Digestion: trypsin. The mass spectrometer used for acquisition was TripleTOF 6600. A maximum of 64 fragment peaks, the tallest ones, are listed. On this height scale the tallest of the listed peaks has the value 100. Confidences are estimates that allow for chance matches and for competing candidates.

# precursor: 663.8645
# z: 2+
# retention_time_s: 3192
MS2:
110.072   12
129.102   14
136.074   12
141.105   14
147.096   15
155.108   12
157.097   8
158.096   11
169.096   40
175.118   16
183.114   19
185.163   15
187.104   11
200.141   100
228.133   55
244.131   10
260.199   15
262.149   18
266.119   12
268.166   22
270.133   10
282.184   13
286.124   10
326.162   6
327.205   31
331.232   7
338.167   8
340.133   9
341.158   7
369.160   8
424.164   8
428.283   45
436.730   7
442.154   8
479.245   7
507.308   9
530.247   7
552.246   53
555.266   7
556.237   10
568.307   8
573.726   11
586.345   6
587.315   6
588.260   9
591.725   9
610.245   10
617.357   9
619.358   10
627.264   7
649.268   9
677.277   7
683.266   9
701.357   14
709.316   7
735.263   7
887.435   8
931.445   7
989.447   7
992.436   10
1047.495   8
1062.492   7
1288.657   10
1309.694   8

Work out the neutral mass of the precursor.
(m/z − 1.00728) × 2 = 1325.714 Da.

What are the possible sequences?
NLVIGEDGTPAIK
Chance of being right: 0.99

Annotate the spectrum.
260.199 = y2 | 331.232 = y3 | 428.283 = y4 | 586.345 = y6 | 887.435 = y9 | 228.133 = b2 | 327.205 = b3 | 129.102 = y1-H2O | 200.141 = a2

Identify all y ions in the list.
y2, y3, y4, y6 and y9.

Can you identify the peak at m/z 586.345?
The peak at m/z 586.345 belongs to y6, i.e. the last 6 residues (GTPAIK), charge 1+.

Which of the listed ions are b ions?
b2 and b3.